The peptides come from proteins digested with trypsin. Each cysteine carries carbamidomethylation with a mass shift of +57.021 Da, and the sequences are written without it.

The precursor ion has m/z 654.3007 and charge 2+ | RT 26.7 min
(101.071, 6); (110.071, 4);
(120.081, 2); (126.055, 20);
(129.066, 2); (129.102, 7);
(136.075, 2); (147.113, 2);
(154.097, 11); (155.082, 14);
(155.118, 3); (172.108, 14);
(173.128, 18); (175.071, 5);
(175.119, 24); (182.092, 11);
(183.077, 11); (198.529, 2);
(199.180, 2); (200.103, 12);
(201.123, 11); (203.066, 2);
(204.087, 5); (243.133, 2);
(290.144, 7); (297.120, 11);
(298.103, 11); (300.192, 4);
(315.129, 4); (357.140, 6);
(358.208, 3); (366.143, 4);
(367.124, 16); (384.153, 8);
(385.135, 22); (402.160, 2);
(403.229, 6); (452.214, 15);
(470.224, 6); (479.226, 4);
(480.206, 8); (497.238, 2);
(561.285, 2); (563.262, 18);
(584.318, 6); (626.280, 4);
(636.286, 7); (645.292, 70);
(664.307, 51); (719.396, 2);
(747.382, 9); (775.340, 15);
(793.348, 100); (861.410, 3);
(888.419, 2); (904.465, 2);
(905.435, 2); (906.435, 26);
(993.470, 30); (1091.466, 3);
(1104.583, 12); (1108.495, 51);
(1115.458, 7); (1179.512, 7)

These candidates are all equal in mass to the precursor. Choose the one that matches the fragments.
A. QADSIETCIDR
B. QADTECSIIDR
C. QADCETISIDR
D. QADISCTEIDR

Choice A (QADSIETCIDR).

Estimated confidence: confident, 99%
Fragment ions:
y1: 175.119
y2: 290.144
y3: 403.229
y4: 563.262
y5: 664.307
y6: 793.348
y7: 906.435
y8: 993.470
y8(2+): 497.238
y9: 1108.495
y10: 1179.512
b2: 200.103
b3: 315.129
b4: 402.160
y6-H2O: 775.340
y7-H2O: 888.419
y9-NH3: 1091.466
b2-H2O: 182.092
b2-NH3: 183.077
b3-H2O: 297.120
b3-NH3: 298.103
b4-H2O: 384.153
b4-NH3: 385.135
b6-H2O: 626.280
b10-H2O: 1115.458
a1: 101.071
a2: 172.108
precursor-H2O(2+): 645.292
int. SI-CO: 173.128
int. DS-CO: 175.071
int. SI: 201.123
int. DS: 203.066
int. IE: 243.133